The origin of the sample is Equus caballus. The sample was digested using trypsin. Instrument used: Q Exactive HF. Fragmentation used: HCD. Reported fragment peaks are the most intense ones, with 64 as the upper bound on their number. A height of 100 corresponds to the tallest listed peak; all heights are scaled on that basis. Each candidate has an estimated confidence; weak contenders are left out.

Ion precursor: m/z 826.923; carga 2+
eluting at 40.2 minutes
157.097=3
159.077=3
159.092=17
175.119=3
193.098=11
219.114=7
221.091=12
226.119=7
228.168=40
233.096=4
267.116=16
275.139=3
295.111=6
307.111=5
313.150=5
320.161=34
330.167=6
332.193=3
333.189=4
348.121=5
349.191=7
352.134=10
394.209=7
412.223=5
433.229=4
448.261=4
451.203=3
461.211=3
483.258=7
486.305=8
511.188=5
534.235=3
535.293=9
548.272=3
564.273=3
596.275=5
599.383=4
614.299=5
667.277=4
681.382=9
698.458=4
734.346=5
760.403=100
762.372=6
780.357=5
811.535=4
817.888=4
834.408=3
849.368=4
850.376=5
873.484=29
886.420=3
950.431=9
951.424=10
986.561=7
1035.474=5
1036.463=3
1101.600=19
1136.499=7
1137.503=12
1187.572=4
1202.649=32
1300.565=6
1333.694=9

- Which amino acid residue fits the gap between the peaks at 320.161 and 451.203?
  Gap of 131.042 observed, consistent with residue mass 131.040 for methionine (M).

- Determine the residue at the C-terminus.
  Lysine, i.e. K.

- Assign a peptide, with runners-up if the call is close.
  - GVYMTDIIPQSVAMK, 99%

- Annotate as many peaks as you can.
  [(157.097, "b(2)"), (226.119, "internal PQ"), (233.096, "internal MT"), (267.116, "internal YM-28"), (295.111, "internal YM"), (313.150, "internal PQS"), (320.161, "b(3)"), (330.167, "internal TDI"), (348.121, "internal MTD"), (349.191, "y(3)"), (412.223, "internal PQSV"), (448.261, "y(4)"), (451.203, "b(4)"), (461.211, "internal MTDI"), (483.258, "internal PQSVA"), (511.188, "internal YMTD"), (534.235, "b(5)-18"), (535.293, "y(5)"), (614.299, "internal PQSVAM"), (667.277, "b(6)"), (760.403, "y(7)"), (780.357, "b(7)"), (873.484, "y(8)"), (986.561, "y(9)"), (1101.600, "y(10)"), (1187.572, "b(11)-18"), (1202.649, "y(11)"), (1333.694, "y(12)")]

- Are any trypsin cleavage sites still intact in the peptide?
  It has none.

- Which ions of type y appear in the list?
  y3, y4, y5, y7, y8, y9, y10, y11 and y12.